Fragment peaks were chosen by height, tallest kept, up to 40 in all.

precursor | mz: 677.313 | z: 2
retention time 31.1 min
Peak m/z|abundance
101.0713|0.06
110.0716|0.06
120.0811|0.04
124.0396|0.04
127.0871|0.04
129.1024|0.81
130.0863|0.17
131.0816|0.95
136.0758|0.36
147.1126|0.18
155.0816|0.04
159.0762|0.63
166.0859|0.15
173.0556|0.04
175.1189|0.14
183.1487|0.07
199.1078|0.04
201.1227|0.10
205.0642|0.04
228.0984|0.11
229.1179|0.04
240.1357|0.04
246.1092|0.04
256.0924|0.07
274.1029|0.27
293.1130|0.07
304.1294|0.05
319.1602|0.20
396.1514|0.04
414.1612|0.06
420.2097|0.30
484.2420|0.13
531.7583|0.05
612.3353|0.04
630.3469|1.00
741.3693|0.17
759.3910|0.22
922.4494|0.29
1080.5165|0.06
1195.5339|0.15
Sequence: SADGTYEPLTGDK
Assignment confidence: high
Close rivals: none
Molecular formula: C57H88N14O24
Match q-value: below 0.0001
Organism: Phaeocystis antarctica
Order not fixed by the main ion series: S1-A2, G4-T5, P8-L9, G11-D12
Peak identities: 630.3469 [y6], 131.0816 [a2], 129.1024 [y1-H2O], 159.0762 [b2], 136.0758 [immonium Y], 420.2097 [y4], 922.4494 [y8], 274.1029 [b3], 759.3910 [y7], 319.1602 [y3], 147.1126 [y1], 741.3693 [y7-H2O], 130.0863 [y1-NH3], 1195.5339 [y11], 484.2420 [PLTGD internal], 256.0924 [b3-H2O], 293.1130 [YE internal], 1080.5165 [y10], 414.1612 [b5-H2O], 531.7583 [y10-H2O(2+)], 246.1092 [a3], 612.3353 [y6-H2O], 173.0556 [DG internal]

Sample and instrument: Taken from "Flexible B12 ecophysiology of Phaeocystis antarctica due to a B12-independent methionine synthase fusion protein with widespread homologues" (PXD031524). The analysed material came from Phaeocystis antarctica. Protease: trypsin. Instrument = Q Exactive.